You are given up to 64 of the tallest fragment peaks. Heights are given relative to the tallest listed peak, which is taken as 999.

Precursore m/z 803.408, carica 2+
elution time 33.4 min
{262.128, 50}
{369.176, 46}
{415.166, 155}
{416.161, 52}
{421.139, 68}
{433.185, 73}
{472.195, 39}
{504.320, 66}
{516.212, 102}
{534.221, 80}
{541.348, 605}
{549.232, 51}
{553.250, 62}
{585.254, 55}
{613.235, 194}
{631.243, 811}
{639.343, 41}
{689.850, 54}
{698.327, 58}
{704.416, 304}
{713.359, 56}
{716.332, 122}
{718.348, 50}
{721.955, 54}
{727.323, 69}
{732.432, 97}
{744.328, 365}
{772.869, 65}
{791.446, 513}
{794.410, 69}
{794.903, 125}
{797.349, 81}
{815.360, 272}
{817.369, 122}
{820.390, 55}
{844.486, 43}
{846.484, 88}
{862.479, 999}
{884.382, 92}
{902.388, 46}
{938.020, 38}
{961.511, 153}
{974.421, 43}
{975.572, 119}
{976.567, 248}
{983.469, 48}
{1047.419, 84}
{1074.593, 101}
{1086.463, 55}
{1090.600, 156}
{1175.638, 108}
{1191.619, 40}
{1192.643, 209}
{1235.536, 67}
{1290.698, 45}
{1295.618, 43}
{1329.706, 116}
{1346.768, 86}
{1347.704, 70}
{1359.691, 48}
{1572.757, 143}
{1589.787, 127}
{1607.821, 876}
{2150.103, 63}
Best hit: (pyro)-QVGM(ox)TDIASYPIGVR (firm)
Modified residues: cyclisation to pyroglutamate on the N-terminus and oxidation on M4
Formula: C70H112N18O23S
Monoisotopic mass: 1604.7868 Da
Share of listed intensity explained: 56%
Bond coverage: 7 of 14
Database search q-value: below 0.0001
Order taken from the database: Q1-M4, P11-R15
Ion assignments: 541.348 y5; 704.416 y6; 791.446 y7; 862.479 y8; 975.572 y9; 1090.600 y10; 1191.619 y11; 415.166 b4; 516.212 b5; 631.243 b6; 744.328 b7; 815.360 b8; 902.388 b9; 689.850 y13-NH3++; 613.235 b6-H2O; 797.349 b8-H2O; 884.382 b9-H2O; 716.332 a7; 794.410 precursor-H2O++; 794.903 precursor-NH3++; 421.139 int GM(ox)TD

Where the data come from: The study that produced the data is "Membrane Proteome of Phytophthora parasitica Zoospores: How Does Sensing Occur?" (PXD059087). The sample derives from Phytophthora nicotianae. The study asks which membrane proteins of Phytophthora parasitica zoospores could mediate environmental sensing, and whether they are polarized between flagella and cell body. Flagella and cell bodies were separated by vortexing, enriched for membrane proteins, gel-fractionated into bands and analysed by label-free LC-MS/MS in four biological replicates per fraction. Sample details: material: zoospore flagella membrane fraction; time: zoospore stage; medium: V8 liquid medium, then 2% water agar for 7 days, zoospores released in water; extract: membrane-enriched (Mem-PER), SDS-PAGE gel band in-gel tryptic digest. The digestion used trypsin. Data acquired on timsTOF Pro.